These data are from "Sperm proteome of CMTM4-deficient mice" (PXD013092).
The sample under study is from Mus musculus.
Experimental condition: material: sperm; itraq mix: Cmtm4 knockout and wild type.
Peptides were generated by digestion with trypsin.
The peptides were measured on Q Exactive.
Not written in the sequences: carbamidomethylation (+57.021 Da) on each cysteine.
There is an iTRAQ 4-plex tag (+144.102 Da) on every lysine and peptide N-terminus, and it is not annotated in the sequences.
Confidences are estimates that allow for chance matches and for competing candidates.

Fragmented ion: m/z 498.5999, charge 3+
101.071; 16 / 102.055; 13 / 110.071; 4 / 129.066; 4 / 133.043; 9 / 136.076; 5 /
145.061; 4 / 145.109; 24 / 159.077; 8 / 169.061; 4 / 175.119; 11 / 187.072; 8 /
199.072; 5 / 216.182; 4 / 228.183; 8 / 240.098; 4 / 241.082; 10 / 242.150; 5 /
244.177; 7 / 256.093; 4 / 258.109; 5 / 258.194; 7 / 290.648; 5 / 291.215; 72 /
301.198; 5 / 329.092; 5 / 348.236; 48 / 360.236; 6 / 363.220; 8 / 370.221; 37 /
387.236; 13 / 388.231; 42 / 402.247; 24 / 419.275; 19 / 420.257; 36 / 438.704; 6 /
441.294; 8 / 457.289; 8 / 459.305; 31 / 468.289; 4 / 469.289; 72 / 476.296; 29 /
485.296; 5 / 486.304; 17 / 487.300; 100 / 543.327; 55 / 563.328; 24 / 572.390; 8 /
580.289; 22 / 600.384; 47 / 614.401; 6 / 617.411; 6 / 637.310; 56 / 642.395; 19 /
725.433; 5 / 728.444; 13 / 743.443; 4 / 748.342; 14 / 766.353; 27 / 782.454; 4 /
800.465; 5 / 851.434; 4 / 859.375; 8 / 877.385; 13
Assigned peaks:
imm. Q: 101.07
imm. E: 102.06
imm. C(cam): 133.04
internal GS: 145.06
cleaved tag: 145.11
internal EG-CO: 159.08
internal EG-H2O: 169.06
internal EG: 187.07
a(1): 216.18
internal QE-H2O: 240.10
internal LQ: 242.15
b(1): 244.18
internal QE: 258.11
y(3)++: 290.65
y(1): 291.22
b(2): 301.20
a(3): 360.24
b(3)-H2O: 370.22
b(3): 388.23
y(2)-H2O: 402.25
y(2): 420.26
y(6)-H2O++: 438.70
a(4): 459.31
b(4)-H2O: 469.29
b(4): 487.30
a(5): 572.39
y(3): 580.29
b(5): 600.38
y(4): 637.31
b(6): 728.44
y(5)-H2O: 748.34
y(5): 766.35
y(6)-NH3: 877.39
Sequence: VGSVLQEGCEK
Confidence: 0.99
Formula: C57[13C]6H108N16[15N]2O21S
Calculated mass: 1492.7799 Da
Precursor error: -1.4 ppm
Explained intensity: 68%
Bonds covered: 10 of 10
From protein: Succinate dehydrogenase [ubiquinone] flavoprotein subunit, mitochondrial (Sdha, Q8K2B3)
Protein positions: 528-538
Neutral mass: 1492.778 Da
Order not fixed by the main ion series: none